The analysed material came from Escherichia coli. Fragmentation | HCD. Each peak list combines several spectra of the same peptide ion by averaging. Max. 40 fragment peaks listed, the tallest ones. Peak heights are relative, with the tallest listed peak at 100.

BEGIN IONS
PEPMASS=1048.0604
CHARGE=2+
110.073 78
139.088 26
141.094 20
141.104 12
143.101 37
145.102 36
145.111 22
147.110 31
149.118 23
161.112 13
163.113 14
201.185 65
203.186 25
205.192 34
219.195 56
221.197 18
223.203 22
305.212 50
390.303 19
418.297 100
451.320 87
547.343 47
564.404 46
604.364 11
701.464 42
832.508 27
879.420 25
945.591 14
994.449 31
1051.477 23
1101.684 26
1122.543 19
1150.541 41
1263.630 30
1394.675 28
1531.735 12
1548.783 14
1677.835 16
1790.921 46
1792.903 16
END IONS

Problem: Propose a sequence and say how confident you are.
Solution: [+304.2054]-IEGC[+57.0215]DDGVIMHLK[+304.2054]
Chance of being right: 99%

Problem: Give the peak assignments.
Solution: y1 (451.320), y2 (564.404), y3 (701.464), y4 (832.508), y5 (945.591), y7 (1101.684), y11 (1548.783), y12 (1677.835), b1 (418.297), b2 (547.343), b3 (604.364), b5 (879.420), b6 (994.449), b7 (1051.477), b8 (1150.541), b9 (1263.630), b10 (1394.675), b11 (1531.735), a1 (390.303), a8 (1122.543), H immonium (110.073), tag ion (305.212)

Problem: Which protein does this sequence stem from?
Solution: Soluble pyridine nucleotide transhydrogenase (sthA, P27306), residues 243 to 255.